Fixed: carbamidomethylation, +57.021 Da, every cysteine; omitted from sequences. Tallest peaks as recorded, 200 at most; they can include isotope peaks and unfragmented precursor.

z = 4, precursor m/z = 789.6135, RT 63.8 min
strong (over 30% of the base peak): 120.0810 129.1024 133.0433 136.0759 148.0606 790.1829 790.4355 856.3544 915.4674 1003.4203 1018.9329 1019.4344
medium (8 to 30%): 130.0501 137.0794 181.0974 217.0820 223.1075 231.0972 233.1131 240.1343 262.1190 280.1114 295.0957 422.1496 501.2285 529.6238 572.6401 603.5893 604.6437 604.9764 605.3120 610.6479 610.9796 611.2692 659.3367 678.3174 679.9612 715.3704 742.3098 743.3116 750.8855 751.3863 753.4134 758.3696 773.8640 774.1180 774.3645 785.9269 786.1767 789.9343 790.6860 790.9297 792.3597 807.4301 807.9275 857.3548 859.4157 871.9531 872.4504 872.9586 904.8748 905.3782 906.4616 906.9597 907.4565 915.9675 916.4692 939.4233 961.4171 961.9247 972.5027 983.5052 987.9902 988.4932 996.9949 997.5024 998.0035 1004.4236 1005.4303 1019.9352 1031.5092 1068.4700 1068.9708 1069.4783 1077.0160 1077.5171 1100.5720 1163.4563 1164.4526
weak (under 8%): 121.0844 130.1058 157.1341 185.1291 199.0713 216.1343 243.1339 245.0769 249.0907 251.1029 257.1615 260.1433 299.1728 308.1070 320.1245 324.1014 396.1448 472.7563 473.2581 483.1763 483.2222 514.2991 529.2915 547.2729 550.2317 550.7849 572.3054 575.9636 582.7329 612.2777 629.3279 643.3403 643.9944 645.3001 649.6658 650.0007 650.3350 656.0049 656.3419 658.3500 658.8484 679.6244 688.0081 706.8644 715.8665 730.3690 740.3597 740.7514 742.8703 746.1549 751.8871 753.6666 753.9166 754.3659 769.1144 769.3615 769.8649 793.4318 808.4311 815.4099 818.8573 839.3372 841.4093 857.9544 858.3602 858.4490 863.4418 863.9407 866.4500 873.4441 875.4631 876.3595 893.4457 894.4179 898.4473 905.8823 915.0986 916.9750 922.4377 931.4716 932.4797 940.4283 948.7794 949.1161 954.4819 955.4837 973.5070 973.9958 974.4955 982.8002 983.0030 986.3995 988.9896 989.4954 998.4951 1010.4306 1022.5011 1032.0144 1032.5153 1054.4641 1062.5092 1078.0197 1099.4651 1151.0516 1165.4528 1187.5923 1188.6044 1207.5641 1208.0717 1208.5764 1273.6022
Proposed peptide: DEKQKETIQSKNALESYCFNMKSTM[Oxidation]E 99%
Modified residues: oxidation on M25 | Theoretical neutral mass: 3154.4257 Da | Precursor error: -0.3 ppm | Explained intensity: 57% | Backbone bonds with an ion: 23 of 25 | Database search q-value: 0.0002 | Observed mass: 3154.425 Da
Labelled peaks: imm. Y (136.0759), imm. F (120.0810), imm. C(cam) (133.0433), y7 (856.3544), y1 (148.0606), y8 (1003.4203), b16++ (915.4674), b16++ iso1 (915.9675), y2 (295.0957), b17++ iso1 (997.5024), y5 (611.2692), y6 (742.3098), y8 iso1 (1004.4236), b15++ (871.9531), b15++ iso1 (872.4504), y9 (1163.4563), b17++ (996.9949), y7 iso1 (857.3548), b16++ iso2 (916.4692), b16-H2O++ iso1 (906.9597), b8 (972.5027), b14++ (807.4301), b17++ iso2 (998.0035), b16-H2O++ (906.4616), b18++ iso1 (1077.5171), y1-H2O (130.0501), b13++ (750.8855), b18++ (1077.0160), a2 (217.0820), b7 (859.4157), b14++ iso1 (807.9275), y2-CH4SO (231.0972), b16+++ (610.6479), b4 (501.2285), int. CF-CO (280.1114), y7-CH4SO (792.3597), b12++ (715.3704), int. SY-CO (223.1075), int. FN (262.1190), y9 iso1 (1164.4526), b17-H2O++ iso1 (988.4932), y6 iso1 (743.3116), b6 (758.3696), b16+++ iso1 (610.9796), b13++ iso1 (751.3863), y8-CH4SO (939.4233), b17-H2O++ (987.9902), b16-H2O++ iso2 (907.4565), b15++ iso2 (872.9586), int. CFN (422.1496), y8 iso2 (1005.4303), imm. Y iso1 (137.0794), y6-CH4SO (678.3174), b17-H2O++ iso3 (989.4954), b18++ iso2 (1078.0197), b17-H2O++ iso2 (988.9896), b15-NH3++ (863.4418), b20++ iso1 (1208.0717), b16++ iso3 (916.9750), y5 iso1 (612.2777), y7 iso2 (858.3602), int. CF (308.1070), b8 iso1 (973.5070), b2 (245.0769), b8-NH3 (955.4837), y3 (396.1448), b8-H2O (954.4819), y8-CH4SO iso1 (940.4283), b20++ iso2 (1208.5764), b14++ iso2 (808.4311), b4-H2O (483.2222), b10 (1187.5923), int. NAL (299.1728), y5-CH4SO (547.2729), int. MK (260.1433), b5 (629.3279), b20++ (1207.5641), b9++ (550.7849), b6-H2O (740.3597), b7-H2O (841.4093), int. SK (216.1343), y4 (483.1763), int. LE (243.1339), int. YC (324.1014), y8-NH3 (986.3995), imm. F iso1 (121.0844), y9 iso2 (1165.4528), int. SY (251.1029), int. AL-CO (157.1341), b10 iso1 (1188.6044), b15-NH3++ iso1 (863.9407), b13++ iso2 (751.8871), int. TM[Oxidation] (249.0907), int. EKQK (514.2991), a6 (730.3690), b12++ iso1 (715.8665), b11++ (658.3500), y7-NH3 (839.3372), int. AL (185.1291), int. KQ (257.1615)

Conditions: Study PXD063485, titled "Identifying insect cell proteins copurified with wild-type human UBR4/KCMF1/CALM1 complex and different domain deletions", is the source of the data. Derived from Trichoplusia ni. Experimental condition: strain: High Five cells; material: purified recombinant human UBR4/KCMF1/CALM1 complex with copurified insect proteins; extract: HisTrap affinity and size-exclusion purification. Peptides were produced with Asp-N as the protease. Run on Orbitrap Exploris 480, fragmented with HCD.